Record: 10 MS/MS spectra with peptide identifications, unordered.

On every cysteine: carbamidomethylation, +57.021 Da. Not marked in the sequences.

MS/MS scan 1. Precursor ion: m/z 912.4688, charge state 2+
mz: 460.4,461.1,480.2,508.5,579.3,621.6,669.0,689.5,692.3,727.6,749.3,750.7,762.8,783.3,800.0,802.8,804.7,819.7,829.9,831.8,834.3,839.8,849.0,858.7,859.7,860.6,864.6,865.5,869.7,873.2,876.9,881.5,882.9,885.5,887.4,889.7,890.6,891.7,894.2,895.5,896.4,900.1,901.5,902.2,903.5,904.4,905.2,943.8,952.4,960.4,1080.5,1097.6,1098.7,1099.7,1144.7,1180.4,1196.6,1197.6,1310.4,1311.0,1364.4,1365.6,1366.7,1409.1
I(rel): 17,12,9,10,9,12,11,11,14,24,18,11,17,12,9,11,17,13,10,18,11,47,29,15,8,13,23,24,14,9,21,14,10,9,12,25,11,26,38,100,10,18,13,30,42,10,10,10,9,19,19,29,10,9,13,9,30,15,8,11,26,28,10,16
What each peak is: 460.4 = y4 | 689.5 = y6 | 727.6 = b7 | 839.8 = b16^2 or y16-18^2 | 864.6 = b8 | 903.5 = prec-18^2 | 960.4 = y9 | 1097.6 = y10 | 1098.7 = y10 13C | 1196.6 = y11 | 1197.6 = y11 13C
Best hit: KGDDVIVHASLNDNQAK
Posterior probability: 99%
Alternatives: none
Chemical formula: C76H126N24O28; Theoretical neutral mass: 1822.9173 Da; Intensity explained: 24%; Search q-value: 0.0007; Protein's organism: Serendipita vermifera; Stretches of unproven order: K1-I6, A9-L11, N12-D13, N14-K17

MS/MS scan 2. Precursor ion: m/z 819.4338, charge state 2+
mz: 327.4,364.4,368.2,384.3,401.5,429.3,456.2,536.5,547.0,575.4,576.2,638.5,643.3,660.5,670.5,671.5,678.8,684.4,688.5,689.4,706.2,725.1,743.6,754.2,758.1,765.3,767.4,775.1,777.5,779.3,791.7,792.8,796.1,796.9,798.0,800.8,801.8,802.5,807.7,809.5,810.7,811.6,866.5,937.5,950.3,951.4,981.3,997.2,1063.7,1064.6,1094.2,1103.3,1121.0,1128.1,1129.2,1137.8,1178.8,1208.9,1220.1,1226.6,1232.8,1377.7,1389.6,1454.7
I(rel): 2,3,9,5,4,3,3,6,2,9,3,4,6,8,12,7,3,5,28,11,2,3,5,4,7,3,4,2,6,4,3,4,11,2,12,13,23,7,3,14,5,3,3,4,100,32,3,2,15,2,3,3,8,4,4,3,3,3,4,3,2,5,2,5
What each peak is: 384.3 = a5 | 575.4 = b6 | 576.2 = b6 13C | 660.5 = a7 | 670.5 = b7-18 | 688.5 = b7 | 689.4 = b7 13C | 950.3 = y9 | 951.4 = y9 13C | 1063.7 = y10 | 1064.6 = y10 13C | 1226.6 = y11 | 1377.7 = b14
Best hit: LGALGYLPPSSYSANK
Posterior probability: 90%
Alternatives: none
Chemical formula: C75H116N18O23; Theoretical neutral mass: 1636.8461 Da; Intensity explained: 48%; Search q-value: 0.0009; Protein's organism: Serendipita vermifera; Stretches of unproven order: L1-G5, P8-A14, N15-K16

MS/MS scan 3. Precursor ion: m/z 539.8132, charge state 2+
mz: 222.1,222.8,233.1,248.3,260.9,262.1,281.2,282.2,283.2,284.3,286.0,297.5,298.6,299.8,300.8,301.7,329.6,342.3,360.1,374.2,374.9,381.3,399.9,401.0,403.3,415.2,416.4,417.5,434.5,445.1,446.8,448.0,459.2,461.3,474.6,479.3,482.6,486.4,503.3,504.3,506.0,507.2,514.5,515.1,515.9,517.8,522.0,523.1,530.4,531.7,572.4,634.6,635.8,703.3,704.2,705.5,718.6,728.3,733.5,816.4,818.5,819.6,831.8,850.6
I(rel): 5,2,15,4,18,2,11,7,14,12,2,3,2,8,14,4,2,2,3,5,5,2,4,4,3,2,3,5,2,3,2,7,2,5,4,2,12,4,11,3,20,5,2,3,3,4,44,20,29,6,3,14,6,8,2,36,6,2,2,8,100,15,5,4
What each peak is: 233.1 = a2 | 248.3 = y2 | 374.2 = b3 | 514.5 = b5-18 | 530.4 = y5-17 | 634.6 = y6 | 705.5 = y7 | 718.6 = b7 | 818.5 = y8 | 819.6 = y8 13C
Best hit: FIIASGELTK
Posterior probability: 95%
Alternatives: none
Chemical formula: C50H83N11O15; Theoretical neutral mass: 1077.6070 Da; Intensity explained: 40%; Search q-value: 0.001; Protein's organism: Serendipita vermifera; Stretches of unproven order: F1-I2, S5-E7, T9-K10

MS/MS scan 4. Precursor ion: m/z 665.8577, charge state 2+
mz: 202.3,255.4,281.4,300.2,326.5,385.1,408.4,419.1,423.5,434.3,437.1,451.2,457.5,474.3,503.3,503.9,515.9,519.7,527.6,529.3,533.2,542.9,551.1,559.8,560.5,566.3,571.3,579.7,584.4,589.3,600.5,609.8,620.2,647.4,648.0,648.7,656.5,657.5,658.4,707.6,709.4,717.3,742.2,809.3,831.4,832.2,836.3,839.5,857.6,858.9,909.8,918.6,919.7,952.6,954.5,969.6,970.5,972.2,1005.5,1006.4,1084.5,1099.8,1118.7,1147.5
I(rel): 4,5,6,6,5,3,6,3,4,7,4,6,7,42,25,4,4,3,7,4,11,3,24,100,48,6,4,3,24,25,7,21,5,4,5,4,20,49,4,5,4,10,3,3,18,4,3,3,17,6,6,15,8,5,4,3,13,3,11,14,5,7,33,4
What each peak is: 474.3 = y4 | 503.3 = y9^2 | 559.8 = y10^2 | 571.3 = y5-18 | 589.3 = y5 | 609.8 = y11^2 | 717.3 = y6 | 831.4 = y7 | 832.2 = y7 13C | 839.5 = b8-18 | 857.6 = b8 | 918.6 = y8 | 919.7 = y8 13C | 954.5 = b9-17 | 1005.5 = y9 | 1099.8 = b10 | 1118.7 = y10
Best hit: IVLSSNKDNQGR
Posterior probability: 99%
Alternatives: none
Chemical formula: C54H95N19O20; Theoretical neutral mass: 1329.7001 Da; Intensity explained: 47%; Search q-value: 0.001; Protein's organism: Serendipita vermifera; Stretches of unproven order: N9-Q10, G11-R12

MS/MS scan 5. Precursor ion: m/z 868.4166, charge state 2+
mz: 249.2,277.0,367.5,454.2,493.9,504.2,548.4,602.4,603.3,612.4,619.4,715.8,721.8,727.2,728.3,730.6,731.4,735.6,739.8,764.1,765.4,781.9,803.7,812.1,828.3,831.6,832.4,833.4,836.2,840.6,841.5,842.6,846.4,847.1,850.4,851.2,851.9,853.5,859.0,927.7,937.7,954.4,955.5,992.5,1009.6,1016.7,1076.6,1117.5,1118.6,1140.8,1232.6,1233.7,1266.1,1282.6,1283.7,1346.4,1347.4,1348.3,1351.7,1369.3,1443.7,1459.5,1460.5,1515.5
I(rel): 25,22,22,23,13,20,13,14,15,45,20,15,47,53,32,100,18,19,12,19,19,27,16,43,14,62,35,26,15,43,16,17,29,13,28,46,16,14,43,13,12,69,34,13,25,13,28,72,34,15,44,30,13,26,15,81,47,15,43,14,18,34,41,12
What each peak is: 249.2 = a2 | 277.0 = b2 | 454.2 = y4 | 504.2 = b4 | 602.4 = b5-17 | 612.4 = y6 | 619.4 = b5 | 727.2 = y7 | 728.3 = y7 13C | 730.6 = y13^2 | 765.4 = b6-17 | 812.1 = y14^2 | 840.6 = y8 | 841.5 = y8 13C | 859.0 = prec-18^2 | 954.4 = y9 | 955.5 = y9 13C | 992.5 = b8-17 | 1009.6 = b8 | 1117.5 = y10 | 1118.6 = y10 13C | 1232.6 = y11 | 1233.7 = y11 13C | 1282.6 = b11 | 1283.7 = b11 13C | 1346.4 = y12 | 1347.4 = y12 13C | 1351.7 = b12-18 | 1459.5 = y13
Best hit: LYINDYNLDSASYGK
Posterior probability: 99%
Alternatives: none
Chemical formula: C78H114N18O27; Theoretical neutral mass: 1734.8101 Da; Intensity explained: 59%; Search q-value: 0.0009; Protein's organism: Serendipita vermifera; Stretches of unproven order: S10-A11, S12-K15

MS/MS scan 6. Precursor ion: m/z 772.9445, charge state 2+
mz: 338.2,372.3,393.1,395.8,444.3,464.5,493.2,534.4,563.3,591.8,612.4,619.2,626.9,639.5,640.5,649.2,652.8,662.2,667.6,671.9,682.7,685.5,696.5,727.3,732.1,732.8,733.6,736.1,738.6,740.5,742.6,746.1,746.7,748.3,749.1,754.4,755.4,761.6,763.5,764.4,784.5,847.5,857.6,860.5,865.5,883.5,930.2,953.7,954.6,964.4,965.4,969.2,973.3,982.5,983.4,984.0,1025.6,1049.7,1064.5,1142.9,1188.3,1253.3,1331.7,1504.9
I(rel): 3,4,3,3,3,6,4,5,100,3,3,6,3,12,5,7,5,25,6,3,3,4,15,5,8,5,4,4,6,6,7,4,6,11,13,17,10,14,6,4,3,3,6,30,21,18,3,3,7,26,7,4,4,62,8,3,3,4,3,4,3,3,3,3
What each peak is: 338.2 = y2 | 563.3 = y4 | 662.2 = y5 | 685.5 = b8 | 761.6 = y6 | 784.5 = b9 | 860.5 = y7 | 865.5 = b10-18 | 883.5 = b10 | 954.6 = a11 | 964.4 = b11-18 | 965.4 = b11-18 13C | 982.5 = b11 | 983.4 = b11 13C
Best hit: LAAATGSIVVVPQYR
Posterior probability: 90%
Alternatives: none
Chemical formula: C70H117N19O20; Theoretical neutral mass: 1543.8722 Da; Intensity explained: 55%; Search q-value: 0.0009; Protein's organism: Serendipita vermifera; Stretches of unproven order: L1-I8, P12-Q13, Y14-R15

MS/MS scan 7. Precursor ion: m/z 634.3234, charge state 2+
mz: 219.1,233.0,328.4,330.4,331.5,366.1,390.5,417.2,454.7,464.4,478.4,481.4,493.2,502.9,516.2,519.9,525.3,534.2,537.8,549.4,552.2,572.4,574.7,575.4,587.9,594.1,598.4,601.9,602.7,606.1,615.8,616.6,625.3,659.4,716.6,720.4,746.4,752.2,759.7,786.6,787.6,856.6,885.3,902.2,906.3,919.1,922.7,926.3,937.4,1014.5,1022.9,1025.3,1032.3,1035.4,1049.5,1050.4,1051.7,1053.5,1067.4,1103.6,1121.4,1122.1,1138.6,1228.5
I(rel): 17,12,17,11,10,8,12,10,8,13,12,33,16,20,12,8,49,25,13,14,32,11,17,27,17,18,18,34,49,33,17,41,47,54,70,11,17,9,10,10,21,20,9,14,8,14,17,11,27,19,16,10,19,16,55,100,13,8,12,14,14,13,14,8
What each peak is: 219.1 = b2 | 330.4 = y6^2 | 366.1 = b3 | 481.4 = b4 | 525.3 = y10^2 | 534.2 = b5-18 | 552.2 = b5 | 572.4 = y5 | 625.3 = prec-18^2 | 659.4 = y6 | 716.6 = y7 | 787.6 = y8 | 937.4 = b9 | 1049.5 = y10 | 1050.4 = b10 | 1103.6 = b11-18 | 1121.4 = b11
Best hit: SMFDAGSQIIAK
Posterior probability: 99%
Alternatives: none
Chemical formula: C55H90N14O18S; Theoretical neutral mass: 1266.6278 Da; Intensity explained: 44%; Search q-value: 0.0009; Protein's organism: Serendipita vermifera; Stretches of unproven order: S1-M2, Q8-I9

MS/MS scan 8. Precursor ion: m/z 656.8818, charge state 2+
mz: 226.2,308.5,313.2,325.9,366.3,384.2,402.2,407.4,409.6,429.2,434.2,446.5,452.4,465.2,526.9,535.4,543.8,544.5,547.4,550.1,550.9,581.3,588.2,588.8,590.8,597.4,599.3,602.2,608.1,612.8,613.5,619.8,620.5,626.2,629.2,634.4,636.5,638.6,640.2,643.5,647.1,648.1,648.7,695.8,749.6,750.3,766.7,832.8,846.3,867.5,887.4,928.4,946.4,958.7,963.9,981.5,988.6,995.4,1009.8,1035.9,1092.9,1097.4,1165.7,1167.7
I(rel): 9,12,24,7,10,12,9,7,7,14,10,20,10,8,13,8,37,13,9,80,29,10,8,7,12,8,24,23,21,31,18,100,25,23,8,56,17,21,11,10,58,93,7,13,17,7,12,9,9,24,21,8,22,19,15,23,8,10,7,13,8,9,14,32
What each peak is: 429.2 = y4-17 | 446.5 = y4 | 543.8 = y10^2 | 547.4 = y5 | 636.5 = b6-17 | 648.1 = prec-18^2 | 749.6 = b7-17 | 766.7 = b7 | 867.5 = b8 | 887.4 = y8 | 958.7 = y9 | 981.5 = b9
Best hit: ILQANLITNANK
Posterior probability: 98%
Alternatives: none
Chemical formula: C57H101N17O18; Theoretical neutral mass: 1311.7510 Da; Intensity explained: 25%; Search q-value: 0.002; Protein's organism: Serendipita vermifera; Stretches of unproven order: N5-I7, A10-K12

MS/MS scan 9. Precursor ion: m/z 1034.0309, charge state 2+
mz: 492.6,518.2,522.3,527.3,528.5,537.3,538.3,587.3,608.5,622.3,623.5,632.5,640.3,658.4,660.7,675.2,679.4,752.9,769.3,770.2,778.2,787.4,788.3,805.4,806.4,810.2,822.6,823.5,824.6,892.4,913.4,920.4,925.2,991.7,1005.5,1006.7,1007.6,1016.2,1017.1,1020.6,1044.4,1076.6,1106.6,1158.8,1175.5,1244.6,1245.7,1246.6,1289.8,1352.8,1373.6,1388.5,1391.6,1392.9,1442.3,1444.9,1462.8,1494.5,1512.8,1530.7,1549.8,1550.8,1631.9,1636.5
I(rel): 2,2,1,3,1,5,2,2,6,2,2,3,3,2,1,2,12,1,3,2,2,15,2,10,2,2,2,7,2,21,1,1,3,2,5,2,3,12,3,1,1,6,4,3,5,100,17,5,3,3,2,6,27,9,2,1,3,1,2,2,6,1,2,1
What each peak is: 537.3 = y4 | 538.3 = y4 13C | 608.5 = y5 | 658.4 = b7-18 | 679.4 = y6 | 805.4 = b8-18 | 806.4 = b8-18 13C | 823.5 = b8 | 824.6 = b8 13C | 892.4 = y8 or a9 | 1005.5 = y9 | 1006.7 = y9 13C | 1076.6 = y10 | 1175.5 = b12 | 1244.6 = y12 | 1245.7 = y12 13C | 1289.8 = b13 | 1388.5 = b14 | 1391.6 = y13 | 1462.8 = y14 | 1530.7 = b16 | 1549.8 = y15 | 1550.8 = y15 13C | 1631.9 = b17
Best hit: LSTESSAFPAAINVAATFNR
Posterior probability: 99%
Alternatives: none
Chemical formula: C91H143N25O30; Theoretical neutral mass: 2066.0433 Da; Intensity explained: 70%; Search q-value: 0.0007; Protein's organism: Serendipita vermifera; Stretches of unproven order: L1-S5, P9-A10, F18-R20

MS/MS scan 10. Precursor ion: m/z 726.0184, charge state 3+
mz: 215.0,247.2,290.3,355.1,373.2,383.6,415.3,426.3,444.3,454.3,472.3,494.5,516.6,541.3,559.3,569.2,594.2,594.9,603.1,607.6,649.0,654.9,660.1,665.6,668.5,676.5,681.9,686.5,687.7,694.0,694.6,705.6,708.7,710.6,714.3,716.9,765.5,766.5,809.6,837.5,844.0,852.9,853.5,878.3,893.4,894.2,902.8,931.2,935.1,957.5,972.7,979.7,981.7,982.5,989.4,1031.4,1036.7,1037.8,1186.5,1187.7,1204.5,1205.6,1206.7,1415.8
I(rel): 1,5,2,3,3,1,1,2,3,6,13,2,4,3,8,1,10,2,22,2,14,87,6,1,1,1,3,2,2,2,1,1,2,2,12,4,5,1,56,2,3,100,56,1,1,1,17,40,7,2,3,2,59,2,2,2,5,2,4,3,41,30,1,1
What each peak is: 290.3 = y2 | 355.1 = b4-18 | 373.2 = b4 | 444.3 = a5 | 454.3 = b5-18 | 472.3 = b5 | 516.6 = y9^2 | 541.3 = b6-18 | 559.3 = b6 | 594.2 = y10^2 | 649.0 = y18-18^3 | 654.9 = y18^3 | 660.1 = y11^2 | 809.6 = y14^2 | 844.0 = y15-18^2 | 852.9 = y15^2 | 902.8 = y16^2 | 931.2 = y17^2 | 935.1 = b18-18^2 | 981.7 = y18^2
Best hit: DVTGVSPTTMRPPFGDIDDR
Posterior probability: 99%
Alternatives: none
Chemical formula: C92H146N26O33S; Theoretical neutral mass: 2175.0266 Da; Intensity explained: 65%; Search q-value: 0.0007; Protein's organism: Serendipita vermifera; Stretches of unproven order: D1-V2, P7-T9, P12-D18, D19-R20

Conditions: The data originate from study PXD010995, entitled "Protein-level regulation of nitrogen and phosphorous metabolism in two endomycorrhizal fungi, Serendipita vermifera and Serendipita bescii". The specimen is from Serendipita vermifera MAFF 305830. Protease: trypsin. Fragment masses are of low resolution, good to about 0.5 m/z.